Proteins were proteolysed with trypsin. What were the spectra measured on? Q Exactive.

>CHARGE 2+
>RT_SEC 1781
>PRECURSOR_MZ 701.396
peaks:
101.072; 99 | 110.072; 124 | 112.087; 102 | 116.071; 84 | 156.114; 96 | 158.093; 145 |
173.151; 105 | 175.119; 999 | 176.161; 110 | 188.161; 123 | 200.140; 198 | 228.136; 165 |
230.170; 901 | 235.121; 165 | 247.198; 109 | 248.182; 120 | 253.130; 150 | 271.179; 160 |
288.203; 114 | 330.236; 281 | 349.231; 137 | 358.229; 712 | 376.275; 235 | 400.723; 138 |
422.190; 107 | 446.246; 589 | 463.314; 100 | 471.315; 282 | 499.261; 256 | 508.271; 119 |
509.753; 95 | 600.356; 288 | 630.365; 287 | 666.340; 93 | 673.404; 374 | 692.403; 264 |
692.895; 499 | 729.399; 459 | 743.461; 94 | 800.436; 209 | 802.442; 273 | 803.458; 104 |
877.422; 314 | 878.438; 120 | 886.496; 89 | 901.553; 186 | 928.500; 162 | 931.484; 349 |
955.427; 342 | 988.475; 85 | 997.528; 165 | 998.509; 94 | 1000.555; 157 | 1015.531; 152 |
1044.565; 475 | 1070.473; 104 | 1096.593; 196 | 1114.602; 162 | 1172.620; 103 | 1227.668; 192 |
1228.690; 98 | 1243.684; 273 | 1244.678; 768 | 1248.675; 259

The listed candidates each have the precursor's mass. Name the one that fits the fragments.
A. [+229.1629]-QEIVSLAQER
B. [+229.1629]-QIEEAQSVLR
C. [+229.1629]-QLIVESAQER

B, i.e. [+229.1629]-QIEEAQSVLR.

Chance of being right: 0.99
Annotated peaks: 101.072 [immonium Q] | 112.087 [immonium R-NH3] | 158.093 [y1-NH3] | 175.119 [y1] | 230.170 [cleaved tag] | 271.179 [y2-NH3] | 288.203 [y2] | 330.236 [a1] | 358.229 [b1] | 471.315 [b2] | 600.356 [b3] | 673.404 [y6] | 729.399 [b4] | 800.436 [b5] | 802.442 [y7] | 928.500 [b6] | 931.484 [y8] | 998.509 [b7-NH3] | 1015.531 [b7] | 1044.565 [y9] | 1096.593 [b8-H2O] | 1114.602 [b8] | 1227.668 [b9]